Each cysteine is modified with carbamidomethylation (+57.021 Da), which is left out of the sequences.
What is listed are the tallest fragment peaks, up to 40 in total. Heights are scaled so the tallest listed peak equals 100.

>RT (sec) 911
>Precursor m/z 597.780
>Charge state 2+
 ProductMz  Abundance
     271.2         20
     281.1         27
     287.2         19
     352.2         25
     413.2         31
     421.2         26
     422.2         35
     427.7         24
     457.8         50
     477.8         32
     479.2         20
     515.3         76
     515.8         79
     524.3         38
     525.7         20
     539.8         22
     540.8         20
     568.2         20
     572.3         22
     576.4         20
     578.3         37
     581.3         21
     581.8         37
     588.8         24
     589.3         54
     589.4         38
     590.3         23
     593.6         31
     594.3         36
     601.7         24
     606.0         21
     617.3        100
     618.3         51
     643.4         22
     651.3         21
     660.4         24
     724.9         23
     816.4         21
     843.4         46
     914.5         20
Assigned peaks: 617.3 [b5]; 515.3 [b9^2+]; 618.3 [b5 iso1]; 457.8 [b8^2+]; 843.4 [b7]; 578.3 [y5]; 422.2 [b7^2+]; 281.1 [y2]; 352.2 [y3]; 588.8 [parent-H2O^2+]; 271.2 [b2]; 914.5 [b8]
Sequences that fit:
1) NRKSMPEADF, 99%
Elemental formula: C50H79N15O17S
Explained intensity: 39%
Cleavages seen: 5 of 9
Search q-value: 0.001
Organism: Homo sapiens
Neutral mass: 1193.545 Da

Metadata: The sample is from Homo sapiens. Recorded for this sample: material: neural retina; clinical group: healthy (no visual impairment). The peptides result from digestion with chymotrypsin. Tandem mass spectra were obtained on timsTOF Pro 2. Fragment m/z values are accurate only to about 0.5.